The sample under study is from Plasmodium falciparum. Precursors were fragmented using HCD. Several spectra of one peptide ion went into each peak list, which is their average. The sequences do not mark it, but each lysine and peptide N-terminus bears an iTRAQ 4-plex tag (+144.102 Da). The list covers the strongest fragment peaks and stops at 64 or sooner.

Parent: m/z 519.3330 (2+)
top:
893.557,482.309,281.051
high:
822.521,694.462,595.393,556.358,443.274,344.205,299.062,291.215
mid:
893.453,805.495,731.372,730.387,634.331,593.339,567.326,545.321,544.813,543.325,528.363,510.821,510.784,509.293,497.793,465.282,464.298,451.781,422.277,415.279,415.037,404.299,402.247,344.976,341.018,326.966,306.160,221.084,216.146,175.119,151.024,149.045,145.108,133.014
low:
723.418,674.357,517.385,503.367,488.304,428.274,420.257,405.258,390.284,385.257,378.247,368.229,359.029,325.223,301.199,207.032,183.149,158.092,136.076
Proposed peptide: AQVLPPLR
Confidence in the match: near certain, 99%
Next best: n/a
Calculated mass: 1036.6515 Da; Explained intensity: 48%; Bond coverage: 6 of 7
Labelled peaks:
whole tag 145.108
y1-NH3 158.092
y1 175.119
b1 216.146
b2 344.205
y3-NH3 368.229
y3 385.257
a3 415.279
b3 443.274
y4-H2O 464.298
y4-NH3 465.282
y4 482.309
precursor-NH3 2+ 510.821
a4 528.363
b4 556.358
y5 595.393
y6 694.462
y7-NH3 805.495
y7 822.521